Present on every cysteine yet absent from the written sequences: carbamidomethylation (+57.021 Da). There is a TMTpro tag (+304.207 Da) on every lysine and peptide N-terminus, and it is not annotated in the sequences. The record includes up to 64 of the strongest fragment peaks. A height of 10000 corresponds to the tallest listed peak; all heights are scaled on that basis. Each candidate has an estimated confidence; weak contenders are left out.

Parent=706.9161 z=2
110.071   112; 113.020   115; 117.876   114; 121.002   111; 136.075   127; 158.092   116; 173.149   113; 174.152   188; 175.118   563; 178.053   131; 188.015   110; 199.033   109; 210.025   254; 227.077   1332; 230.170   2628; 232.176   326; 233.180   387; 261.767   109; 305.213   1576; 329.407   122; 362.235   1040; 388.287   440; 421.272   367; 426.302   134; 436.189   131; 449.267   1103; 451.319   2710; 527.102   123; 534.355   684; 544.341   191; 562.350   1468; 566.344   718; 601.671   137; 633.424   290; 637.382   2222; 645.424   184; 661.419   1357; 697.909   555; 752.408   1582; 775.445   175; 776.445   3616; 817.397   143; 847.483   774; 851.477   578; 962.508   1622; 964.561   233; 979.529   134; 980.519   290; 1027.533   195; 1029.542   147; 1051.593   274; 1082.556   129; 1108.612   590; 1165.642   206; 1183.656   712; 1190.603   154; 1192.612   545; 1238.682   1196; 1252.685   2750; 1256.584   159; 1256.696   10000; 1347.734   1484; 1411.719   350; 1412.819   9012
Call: GSLVDADK
Posterior probability: 0.99
Backbone bonds with an ion: 7 of 7
Fragment annotation: prec 1412.819 | b(5) 776.445 | y(1) 451.319 | y(3) 637.382 | b(7) 962.508 | y(4) 752.408 | whole tag 305.213 | b(3) 562.350 | b(4) 661.419 | b(2) 449.267 | b(1) 362.235 | b(6) 847.483 | y(2) 566.344 | a(3) 534.355 | y(5) 851.477 | prec-H2O 2+ 697.909 | a(2) 421.272 | a(4) 633.424 | y(7) 1051.593 | y(6) 964.561 | b(3)-H2O 544.341

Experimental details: The protein sample was treated with trypsin for digestion. The experiment used Orbitrap Exploris 480 as its mass spectrometer. Fragment m/z values are singly charged equivalents where a charge could be assigned, and as recorded otherwise.